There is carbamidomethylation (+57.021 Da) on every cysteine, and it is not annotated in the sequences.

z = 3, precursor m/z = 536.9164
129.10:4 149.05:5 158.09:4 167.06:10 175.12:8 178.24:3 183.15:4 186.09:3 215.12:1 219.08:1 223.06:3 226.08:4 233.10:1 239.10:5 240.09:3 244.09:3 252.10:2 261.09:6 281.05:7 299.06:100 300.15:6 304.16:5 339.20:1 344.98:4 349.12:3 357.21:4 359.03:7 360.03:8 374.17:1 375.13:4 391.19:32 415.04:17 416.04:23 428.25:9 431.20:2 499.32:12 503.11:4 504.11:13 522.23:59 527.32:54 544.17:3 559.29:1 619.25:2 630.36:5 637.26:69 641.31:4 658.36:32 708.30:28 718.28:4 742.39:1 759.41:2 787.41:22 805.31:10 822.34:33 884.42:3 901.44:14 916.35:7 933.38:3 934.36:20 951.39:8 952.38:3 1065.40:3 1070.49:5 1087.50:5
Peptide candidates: {"KVEAVMENADMSER": 0.99}
Modifications: none; Molecular formula: C64H109N19O25S2; Intensity explained: 66%; Bond coverage: 11 of 13; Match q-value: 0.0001; Precursor neutral mass: 1607.727 Da; Residues the ladder does not order: K1-E3
Explained peaks: {"158.09": "y1-NH3", "175.12": "y1", "186.09": "internal-NA", "219.08": "internal-MS", "226.08": "internal-EN-H2O", "233.10": "internal-ME-CO", "244.09": "internal-EN", "261.09": "internal-ME", "300.15": "internal-VEA", "304.16": "y2", "339.20": "b3-H2O", "357.21": "b3", "374.17": "y3-NH3", "375.13": "internal-MEN", "391.19": "y3", "428.25": "b4", "431.20": "internal-EAVM", "499.32": "a5", "522.23": "y4", "527.32": "b5", "619.25": "y5-H2O", "630.36": "a6", "637.26": "y5", "658.36": "b6", "708.30": "y6", "759.41": "a7", "787.41": "b7", "805.31": "y7-NH3", "822.34": "y7", "884.42": "b8-NH3", "901.44": "b8", "933.38": "y8-H2O", "934.36": "y8-NH3", "951.39": "y8", "1065.40": "y9-NH3", "1070.49": "b10-NH3", "1087.50": "b10"}

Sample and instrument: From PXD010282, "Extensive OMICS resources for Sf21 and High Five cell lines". Organisms in this study: Spodoptera frugiperda and Trichoplusia ni. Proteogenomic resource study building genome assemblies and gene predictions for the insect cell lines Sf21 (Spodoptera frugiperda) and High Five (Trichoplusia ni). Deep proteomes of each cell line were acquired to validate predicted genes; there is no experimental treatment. Experimental condition: strain: High Five; material: cells; extract: tryptic peptides, high pH reversed-phase prefractionated; method: MaxQuant Andromeda peak list, HCD FTMS. Proteins were cut into peptides with trypsin. Fragment m/z values are singly charged equivalents where a charge could be assigned, and as recorded otherwise.